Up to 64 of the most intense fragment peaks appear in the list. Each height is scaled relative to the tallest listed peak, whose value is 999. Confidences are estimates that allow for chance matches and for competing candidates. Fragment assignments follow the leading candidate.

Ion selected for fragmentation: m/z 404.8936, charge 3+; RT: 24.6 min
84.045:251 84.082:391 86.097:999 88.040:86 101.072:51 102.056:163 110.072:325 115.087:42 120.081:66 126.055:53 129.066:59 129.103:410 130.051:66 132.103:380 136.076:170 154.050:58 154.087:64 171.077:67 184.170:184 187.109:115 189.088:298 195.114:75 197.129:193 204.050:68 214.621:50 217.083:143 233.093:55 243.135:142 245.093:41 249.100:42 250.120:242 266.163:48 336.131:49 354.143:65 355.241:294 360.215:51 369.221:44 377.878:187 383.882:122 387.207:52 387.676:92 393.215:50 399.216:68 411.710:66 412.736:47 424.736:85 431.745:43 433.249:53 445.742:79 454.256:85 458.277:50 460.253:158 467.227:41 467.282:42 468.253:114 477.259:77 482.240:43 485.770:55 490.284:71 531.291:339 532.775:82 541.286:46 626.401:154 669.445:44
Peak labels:
  132.103 y(1)
  217.083 b(2)
  354.143 b(3)
  482.240 b(4)
  412.736 b(7)^2
  477.259 b(8)^2
  541.286 b(9)^2
  243.135 y(2)-NH3
  490.284 y(8)-NH3^2
  336.131 b(3)-H2O
  468.253 b(8)-H2O^2
  532.775 b(9)-NH3^2
  189.088 a(2)
  399.216 precursor-NH3^3
  84.045 E-H2O immonium
  84.082 K-NH3 immonium
  86.097 L/I immonium
  101.072 Q immonium
  102.056 E immonium
  110.072 H immonium
First choice: SEHKTKLEQL
Confidence in the match: confident, 99%
PTMs: none | Chemical formula: C52H89N15O18 | Precursor error: +6.6 ppm | Protein: SCY1-like protein 2 (SCYL2, Q6P3W7) | Residues: 604-613 | Organism: Homo sapiens | Neutral mass: 1211.659 Da | Residues whose order the peaks leave open: S1-E2, T5-L7

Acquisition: The sample derives from Homo sapiens. The study examines how knocking out single genes of the HLA class I antigen processing and presentation machinery (B2M, TAP1, TAP2, TAPBP, IRF2, PDIA3, ERAP1, GANAB, SPPL3, CANX, CALR) in isogenic HAP1 cells changes the presented immunopeptidome compared with wild type cells. Three biological replicates per clone were immunoprecipitated for HLA-I peptides and measured by DDA and DIA, alongside shotgun proteomics. Sample conditions: strain: HAP1; material: cultured cells; extract: HLA class I immunopeptides (W6/32 immunoprecipitation). The peptides were measured without protease digestion. Mass spectrometer Q Exactive HF, fragmentation HCD.